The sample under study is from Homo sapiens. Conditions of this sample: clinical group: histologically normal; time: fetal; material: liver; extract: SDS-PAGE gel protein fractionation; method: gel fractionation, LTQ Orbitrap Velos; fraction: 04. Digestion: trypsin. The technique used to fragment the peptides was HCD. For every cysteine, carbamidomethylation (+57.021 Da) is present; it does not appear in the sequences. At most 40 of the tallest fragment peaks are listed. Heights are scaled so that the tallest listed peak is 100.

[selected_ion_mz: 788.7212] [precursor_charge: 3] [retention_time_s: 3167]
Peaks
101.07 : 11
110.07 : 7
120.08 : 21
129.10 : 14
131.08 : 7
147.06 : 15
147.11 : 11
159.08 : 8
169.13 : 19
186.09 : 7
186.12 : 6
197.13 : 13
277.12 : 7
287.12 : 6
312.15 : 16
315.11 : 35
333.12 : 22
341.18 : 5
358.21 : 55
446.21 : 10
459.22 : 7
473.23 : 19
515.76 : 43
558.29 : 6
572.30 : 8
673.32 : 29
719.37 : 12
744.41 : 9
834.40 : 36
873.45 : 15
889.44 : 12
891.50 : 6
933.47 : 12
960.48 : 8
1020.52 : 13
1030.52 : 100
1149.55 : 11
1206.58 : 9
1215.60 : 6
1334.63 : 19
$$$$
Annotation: 1030.52 y9 | 358.21 y3 | 515.76 y9++ | 834.40 y7 | 315.11 b3-H2O | 673.32 int PVDFVD | 333.12 b3 | 120.08 immonium F | 169.13 int PV-CO | 1334.63 b12 | 473.23 y4 | 312.15 int PVD | 873.45 b8 | 129.10 y1-H2O | 197.13 int PV | 1020.52 b9 | 933.47 y8 | 719.37 y6 | 101.07 immonium Q | 147.11 y1 | 1149.55 b10 | 446.21 b4 | 1206.58 b11 | 744.41 b7 | 572.30 y5 | 186.09 int GQ | 277.12 int EF | 131.08 y2++ | 459.22 int PVDF | 558.29 int PVDFV | 186.12 int GK | 1215.60 y11 | 341.18 y3-NH3
Peptide call: (carb)-GTMLGKIEFEGQPVDFVDPNK 0.99
Modifications: carbamylation on the N-terminus; Calculated mass: 2363.1467 Da; Precursor error: -2.1 ppm; Matched intensity: 91%; Organism: Homo sapiens; Order not fixed by the main ion series: G1-M3, G5-I7